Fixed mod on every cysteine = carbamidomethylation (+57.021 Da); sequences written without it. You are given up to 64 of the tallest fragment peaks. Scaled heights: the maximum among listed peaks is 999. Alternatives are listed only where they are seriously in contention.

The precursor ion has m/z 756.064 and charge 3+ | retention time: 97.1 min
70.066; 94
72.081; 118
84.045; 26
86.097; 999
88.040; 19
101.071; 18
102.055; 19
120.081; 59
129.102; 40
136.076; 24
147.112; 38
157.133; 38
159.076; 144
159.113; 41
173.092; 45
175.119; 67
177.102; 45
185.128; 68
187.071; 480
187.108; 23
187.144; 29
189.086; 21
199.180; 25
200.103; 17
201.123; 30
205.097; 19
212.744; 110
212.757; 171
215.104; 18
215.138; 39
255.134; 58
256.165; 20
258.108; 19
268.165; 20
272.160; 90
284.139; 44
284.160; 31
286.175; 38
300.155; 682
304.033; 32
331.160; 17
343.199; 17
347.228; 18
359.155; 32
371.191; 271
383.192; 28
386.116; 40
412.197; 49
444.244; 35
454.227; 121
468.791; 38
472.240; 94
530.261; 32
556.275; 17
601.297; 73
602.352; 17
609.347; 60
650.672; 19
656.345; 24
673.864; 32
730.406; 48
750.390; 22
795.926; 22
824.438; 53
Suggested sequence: DALATFGMLEGSHPNIAPLRR (very strong, 99%)
Calculated monoisotopic mass: 2265.1688 Da
Matched intensity: 76%
Backbone bonds with an ion: 11 of 20
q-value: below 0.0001
Source protein: Fatty acid synthase subunit alpha, fungi type (CNAG_02100, J9VSX5)
Location: 1069-1089
Precursor neutral mass: 2265.170 Da
Order taken from the database: D1-A2, G11-H13, P14-R20
Peak assignments:
70.066; 94 [Imm-P]
72.081; 118 [none]
84.045; 26 [Imm-E-H2O]
86.097; 999 [Imm-L/I]
88.040; 19 [a1]
101.071; 18 [none]
102.055; 19 [Imm-E]
120.081; 59 [Imm-F]
129.102; 40 [none]
136.076; 24 [none]
147.112; 38 [none]
157.133; 38 [int. AL-CO]
159.076; 144 [a2]
159.113; 41 [none]
173.092; 45 [int. AT]
175.119; 67 [y1]
177.102; 45 [int. FG-CO]
185.128; 68 [int. AL]
187.071; 480 [b2]
187.108; 23 [none]
187.144; 29 [none]
189.086; 21 [none]
199.180; 25 [none]
200.103; 17 [none]
201.123; 30 [none]
205.097; 19 [int. FG]
212.744; 110 [none]
212.757; 171 [none]
215.104; 18 [none]
215.138; 39 [none]
255.134; 58 [none]
256.165; 20 [int. ALA]
258.108; 19 [none]
268.165; 20 [int. LAT-H2O]
272.160; 90 [a3]
284.139; 44 [none]
284.160; 31 [none]
286.175; 38 [int. LAT]
300.155; 682 [b3]
304.033; 32 [none]
331.160; 17 [none]
343.199; 17 [a4]
347.228; 18 [none]
359.155; 32 [none]
371.191; 271 [b4]
383.192; 28 [none]
386.116; 40 [none]
412.197; 49 [none]
444.244; 35 [a5]
454.227; 121 [b5-H2O]
468.791; 38 [y8^2+]
472.240; 94 [b5]
530.261; 32 [none]
556.275; 17 [none]
601.297; 73 [b6-H2O]
602.352; 17 [none]
609.347; 60 [y11^2+]
650.672; 19 [none]
656.345; 24 [y18^3+]
673.864; 32 [y12^2+]
730.406; 48 [y13^2+]
750.390; 22 [precursor-NH3^3+]
795.926; 22 [y14^2+]
824.438; 53 [y15^2+]

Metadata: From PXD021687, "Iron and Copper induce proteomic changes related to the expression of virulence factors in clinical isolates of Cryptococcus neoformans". Sample origin: Cryptococcus neoformans VNI. enzyme=trypsin. Spectrometer: Q Exactive HF.